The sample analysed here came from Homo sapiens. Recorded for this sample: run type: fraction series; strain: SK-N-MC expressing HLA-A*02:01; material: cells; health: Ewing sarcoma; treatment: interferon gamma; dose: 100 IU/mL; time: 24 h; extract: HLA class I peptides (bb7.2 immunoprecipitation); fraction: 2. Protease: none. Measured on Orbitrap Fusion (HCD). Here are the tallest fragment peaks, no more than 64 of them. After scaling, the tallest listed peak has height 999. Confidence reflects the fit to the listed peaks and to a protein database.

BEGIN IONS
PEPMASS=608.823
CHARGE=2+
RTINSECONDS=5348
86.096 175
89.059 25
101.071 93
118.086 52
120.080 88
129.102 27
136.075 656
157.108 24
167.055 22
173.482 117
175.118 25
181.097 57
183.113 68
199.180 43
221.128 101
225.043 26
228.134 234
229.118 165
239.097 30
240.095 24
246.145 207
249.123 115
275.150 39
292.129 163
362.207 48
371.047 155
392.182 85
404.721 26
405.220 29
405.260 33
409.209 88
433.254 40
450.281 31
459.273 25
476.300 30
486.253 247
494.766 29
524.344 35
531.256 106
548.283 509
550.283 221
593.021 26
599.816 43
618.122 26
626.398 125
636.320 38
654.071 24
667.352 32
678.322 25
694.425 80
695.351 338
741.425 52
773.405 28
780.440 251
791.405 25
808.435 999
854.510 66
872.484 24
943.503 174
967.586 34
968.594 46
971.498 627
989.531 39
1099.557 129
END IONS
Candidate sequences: {"RYIDFLYQV": "almost certain"}
Theoretical neutral mass: 1215.6288 Da
Intensity explained: 77%
Backbone bonds with an ion: 6 of 8
Neutral mass: 1215.631 Da
Order not shown by the fragments: R1-I3
Peaks accounted for: 86.096 L/I immonium; 101.071 Q immonium; 118.086 y1; 120.080 F immonium; 136.075 Y immonium; 228.134 y2-H2O; 229.118 y2-NH3; 246.145 y2; 292.129 int YQ; 392.182 y3-NH3; 404.721 b6^2; 405.260 a3; 409.209 y3; 433.254 b3; 486.253 b7^2; 531.256 b4-NH3; 548.283 b4; 550.283 b8^2; 599.816 prec-H2O^2; 667.352 a5; 678.322 b5-NH3; 695.351 b5; 780.440 a6; 791.405 b6-NH3; 808.435 b6; 943.503 a7; 971.498 b7; 1099.557 b8